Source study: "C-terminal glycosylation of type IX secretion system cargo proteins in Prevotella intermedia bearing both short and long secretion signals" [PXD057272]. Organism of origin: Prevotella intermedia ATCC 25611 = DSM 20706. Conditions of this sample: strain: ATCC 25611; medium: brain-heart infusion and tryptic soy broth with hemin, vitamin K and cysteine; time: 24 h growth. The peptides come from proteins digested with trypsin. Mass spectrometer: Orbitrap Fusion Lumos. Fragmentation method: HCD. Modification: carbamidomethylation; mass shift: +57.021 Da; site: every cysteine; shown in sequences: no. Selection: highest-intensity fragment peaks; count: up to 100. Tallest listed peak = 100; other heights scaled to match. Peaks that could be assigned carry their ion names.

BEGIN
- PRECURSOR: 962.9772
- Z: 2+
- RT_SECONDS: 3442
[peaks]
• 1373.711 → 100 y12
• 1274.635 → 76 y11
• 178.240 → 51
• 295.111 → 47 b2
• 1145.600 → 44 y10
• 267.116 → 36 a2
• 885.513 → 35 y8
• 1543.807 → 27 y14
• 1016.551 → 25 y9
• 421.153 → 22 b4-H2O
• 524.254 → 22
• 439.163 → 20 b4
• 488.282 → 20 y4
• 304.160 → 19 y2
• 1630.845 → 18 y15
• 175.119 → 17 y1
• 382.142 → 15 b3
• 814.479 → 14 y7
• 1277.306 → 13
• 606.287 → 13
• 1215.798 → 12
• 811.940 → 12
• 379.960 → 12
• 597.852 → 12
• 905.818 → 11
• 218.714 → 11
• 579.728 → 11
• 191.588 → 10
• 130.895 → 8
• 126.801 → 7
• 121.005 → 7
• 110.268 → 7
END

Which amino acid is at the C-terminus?
The residue is arginine (R).

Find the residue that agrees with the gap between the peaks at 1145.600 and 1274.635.
The two peaks differ by 129.035; this matches glutamate (E), residue mass 129.043.

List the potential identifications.
M[Oxidation]FSGIVEEMAQVVAIER
Conf.: high, 99%

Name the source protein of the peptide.
Riboflavin synthase (CTM58_03595, A0A2M8TTI9), residues 1 to 17; the same sequence is also encoded elsewhere (other genes: 9).

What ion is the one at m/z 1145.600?
The signal at m/z 1145.600 corresponds to y10, namely the last 10 residues (EMAQVVAIER), charge 1+.

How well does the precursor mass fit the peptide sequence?
Computed m/z 962.9790, giving -1.9 ppm error.

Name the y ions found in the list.
y1, y2, y4, y7, y8, y9, y10, y11, y12, y14 and y15.